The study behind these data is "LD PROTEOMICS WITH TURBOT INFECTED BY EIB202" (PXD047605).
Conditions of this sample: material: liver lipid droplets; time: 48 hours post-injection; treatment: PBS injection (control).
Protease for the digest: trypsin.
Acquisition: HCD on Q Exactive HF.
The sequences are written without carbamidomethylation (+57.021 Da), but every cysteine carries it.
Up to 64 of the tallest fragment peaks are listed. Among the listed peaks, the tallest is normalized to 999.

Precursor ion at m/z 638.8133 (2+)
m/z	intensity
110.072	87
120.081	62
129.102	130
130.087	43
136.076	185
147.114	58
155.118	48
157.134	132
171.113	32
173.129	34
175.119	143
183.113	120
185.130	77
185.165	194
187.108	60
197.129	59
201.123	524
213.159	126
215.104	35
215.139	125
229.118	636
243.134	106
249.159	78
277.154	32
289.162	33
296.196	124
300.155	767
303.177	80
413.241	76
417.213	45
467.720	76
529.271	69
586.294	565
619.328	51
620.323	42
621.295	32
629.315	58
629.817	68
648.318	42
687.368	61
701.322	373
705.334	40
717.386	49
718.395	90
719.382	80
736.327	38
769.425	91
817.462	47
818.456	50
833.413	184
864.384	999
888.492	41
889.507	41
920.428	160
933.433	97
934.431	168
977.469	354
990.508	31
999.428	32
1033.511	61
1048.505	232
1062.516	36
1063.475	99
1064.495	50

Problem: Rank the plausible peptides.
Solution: N(+0.98)LAIYDGPEQR (0.98)

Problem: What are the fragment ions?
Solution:
y1 +R: 175.119
y2 +Q: 303.177
y4 +PE: 529.271
y5 +G: 586.294
y6 +D: 701.322
y7 +Y: 864.384
y8 +I: 977.469
y9 +A: 1048.505
b2 +N(+0.98)L: 229.118
b3 +A: 300.155
b4 +I: 413.241
a2: 201.123
internal-LA-CO: 157.134
internal-LA: 185.130
internal-IY-CO: 249.159
internal-IY: 277.154
immonium Y: 136.076

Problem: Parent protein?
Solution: Electron transfer flavoprotein-ubiquinone oxidoreductase (SMAX5B_019226, A0A2U9C576), residues 584 to 594 (not unique: other genes encoding it, 2).

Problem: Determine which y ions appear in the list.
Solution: y1, y2, y4, y5, y6, y7, y8 and y9.